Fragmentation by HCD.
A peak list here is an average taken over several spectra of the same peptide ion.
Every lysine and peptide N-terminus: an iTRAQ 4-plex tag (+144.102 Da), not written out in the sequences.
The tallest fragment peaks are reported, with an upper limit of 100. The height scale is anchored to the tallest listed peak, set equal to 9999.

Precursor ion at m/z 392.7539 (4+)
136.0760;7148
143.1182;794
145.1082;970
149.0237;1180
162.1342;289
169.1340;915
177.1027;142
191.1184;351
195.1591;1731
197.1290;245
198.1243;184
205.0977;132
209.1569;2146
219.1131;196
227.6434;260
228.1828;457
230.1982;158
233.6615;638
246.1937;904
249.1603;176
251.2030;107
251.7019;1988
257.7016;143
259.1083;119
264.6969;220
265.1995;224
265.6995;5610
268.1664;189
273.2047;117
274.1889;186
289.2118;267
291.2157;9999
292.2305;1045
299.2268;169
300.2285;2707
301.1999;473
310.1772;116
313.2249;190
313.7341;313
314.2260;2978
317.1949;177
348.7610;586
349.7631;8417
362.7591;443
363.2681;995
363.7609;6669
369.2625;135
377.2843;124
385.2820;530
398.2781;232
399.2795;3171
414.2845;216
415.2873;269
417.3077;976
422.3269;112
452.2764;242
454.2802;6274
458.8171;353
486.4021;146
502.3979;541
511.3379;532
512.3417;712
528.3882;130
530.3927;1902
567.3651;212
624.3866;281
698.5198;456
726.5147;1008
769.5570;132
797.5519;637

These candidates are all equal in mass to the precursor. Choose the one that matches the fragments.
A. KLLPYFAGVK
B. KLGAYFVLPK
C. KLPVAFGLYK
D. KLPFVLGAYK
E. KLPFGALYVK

C: KLPVAFGLYK.

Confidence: 0.99
Peak annotations: imm(Y) at 136.0760, cleaved tag at 145.1082, internal-PV-CO at 169.1340, internal-FG-CO at 177.1027, internal-AF-CO at 191.1184, internal-PV at 197.1290, internal-FG at 205.0977, b(1)++ at 209.1569, internal-AF at 219.1131, y(2)++ at 227.6434, b(2)++ at 265.6995, internal-PVA at 268.1664, y(1)-H2O at 273.2047, y(1)-NH3 at 274.1889, y(1) at 291.2157, b(3)++ at 314.2260, b(4)++ at 363.7609, b(5)++ at 399.2795, b(1) at 417.3077, y(2) at 454.2802, a(2) at 502.3979, b(2) at 530.3927, y(3) at 567.3651, y(4) at 624.3866, a(4) at 698.5198, b(4) at 726.5147, a(5) at 769.5570, b(5) at 797.5519